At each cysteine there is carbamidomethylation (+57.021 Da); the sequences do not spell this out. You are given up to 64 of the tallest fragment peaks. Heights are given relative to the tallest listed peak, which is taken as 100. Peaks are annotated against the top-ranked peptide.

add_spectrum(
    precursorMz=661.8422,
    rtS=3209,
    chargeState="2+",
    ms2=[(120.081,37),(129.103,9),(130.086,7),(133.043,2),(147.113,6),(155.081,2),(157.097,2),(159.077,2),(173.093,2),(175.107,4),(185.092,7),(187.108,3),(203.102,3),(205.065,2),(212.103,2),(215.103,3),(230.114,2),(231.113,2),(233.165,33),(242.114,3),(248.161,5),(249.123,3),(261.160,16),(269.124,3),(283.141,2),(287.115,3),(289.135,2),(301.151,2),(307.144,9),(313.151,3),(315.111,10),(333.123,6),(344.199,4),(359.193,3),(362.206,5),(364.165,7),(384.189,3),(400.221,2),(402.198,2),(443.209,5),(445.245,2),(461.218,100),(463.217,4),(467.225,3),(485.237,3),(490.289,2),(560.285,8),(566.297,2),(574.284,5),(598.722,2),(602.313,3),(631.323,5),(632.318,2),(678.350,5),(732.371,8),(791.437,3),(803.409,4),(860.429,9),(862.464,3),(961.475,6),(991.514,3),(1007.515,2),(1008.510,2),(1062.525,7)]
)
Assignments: {"461.218": "y4", "120.081": "immonium F", "233.165": "a2", "261.160": "b2", "315.111": "int. PGC", "860.429": "y9", "129.103": "y1-H2O", "307.144": "y2", "732.371": "y7", "560.285": "y5", "1062.525": "y11", "185.092": "int. TT-H2O", "364.165": "y3", "130.086": "y1-NH3", "147.113": "y1", "961.475": "y10", "443.209": "y4-H2O", "631.323": "y6", "362.206": "b3", "803.409": "y8", "344.199": "b3-H2O", "175.107": "int. TT-CO", "249.123": "int. FT", "862.464": "b9", "203.102": "int. TT", "231.113": "int. FT-H2O", "173.093": "int. AT", "301.151": "int. GATA", "159.077": "int. TG", "230.114": "int. TGA", "289.135": "y2-H2O", "133.043": "immonium C(cam)", "212.103": "int. TGA-H2O", "155.081": "int. PG", "445.245": "b4-H2O"}
Suggested sequence: LFTTGATAVPGCK
Certainty: 99%
Chemical formula: C58H95N15O18S; Monoisotopic mass: 1321.6700 Da; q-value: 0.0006; Stretches of unproven order: L1-F2
Likely interfering peptide: M[Oxidation]GQEALGMIETK/2 at m/z 662.32, with b2 205.065, y2 248.161, b3 333.123, y4 490.289, y6 678.350, y7 791.437, y9 991.514

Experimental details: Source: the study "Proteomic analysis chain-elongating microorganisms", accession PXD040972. Sample conditions: organism: Clostridium kluyveri-dominated enrichment culture; material: cell pellet; medium: mineral medium. Proteins were digested with trypsin. These are HCD spectra acquired on Q Exactive.